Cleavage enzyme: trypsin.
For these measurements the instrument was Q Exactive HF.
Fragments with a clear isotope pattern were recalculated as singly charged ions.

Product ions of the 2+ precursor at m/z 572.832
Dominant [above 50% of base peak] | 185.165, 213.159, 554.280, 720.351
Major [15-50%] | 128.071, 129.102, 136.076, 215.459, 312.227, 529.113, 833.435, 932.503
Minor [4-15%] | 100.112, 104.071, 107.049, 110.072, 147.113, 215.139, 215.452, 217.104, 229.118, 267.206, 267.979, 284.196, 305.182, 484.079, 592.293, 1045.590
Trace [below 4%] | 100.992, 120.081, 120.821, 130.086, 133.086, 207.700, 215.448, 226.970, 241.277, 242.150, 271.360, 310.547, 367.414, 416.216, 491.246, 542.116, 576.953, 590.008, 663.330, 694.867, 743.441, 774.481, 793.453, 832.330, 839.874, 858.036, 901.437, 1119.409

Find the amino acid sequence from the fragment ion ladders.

A neutral mass of 1143.649 Da follows from the precursor at m/z 572.832 with charge 2+.

Start at 19.018 (water plus a proton) and follow the y series from the C-terminus:
y1 147.113: +128.095 = K
y3 305.182: +158.069 = a gap that may be A + S, or G + T (this step gives no order)
y? 491.246: +186.064 = a gap that may be W, or A + D, or E + G (this step gives no order)
y? 592.293: +101.047 = T
y? 663.330: +71.037 = A
y? 720.351: +57.021 = G
y? 833.435: +113.084 = L/I
y? 932.503: +99.068 = V
y? 1045.590: +113.087 = L/I
Intact peptide (MH+) less the final y ion: 99.07 = V

Start at 1.007 (a proton) and follow the b series from the N-terminus:
b2 213.159: +212.152 = a gap that may be L/I + V (this step gives no order)
b3 312.227: +99.068 = V

Reading, N- to C-terminus: VLVLGAT<gap 186.064><gap 158.069>K (unresolved stretches are given as masses). I and L are not distinguished.

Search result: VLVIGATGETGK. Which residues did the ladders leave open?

GE accounts for the 186.064 gap (calc. 186.064).
TG accounts for the 158.069 gap (calc. 158.069).
The peptide's calculated mass is 1143.650 Da.

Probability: 99%
Ions assigned: 129.102 -> y1-H2O+; 130.086 -> y1-NH3+; 147.113 -> y1+; 185.165 -> a2+; 213.159 -> b2+; 242.150 -> internal-IGA; 305.182 -> y3+; 312.227 -> b3+; 416.216 -> y4-H2O+; 491.246 -> y5+; 592.293 -> y6+; 663.330 -> y7+; 720.351 -> y8+; 833.435 -> y9+; 932.503 -> y10+; 1045.590 -> y11+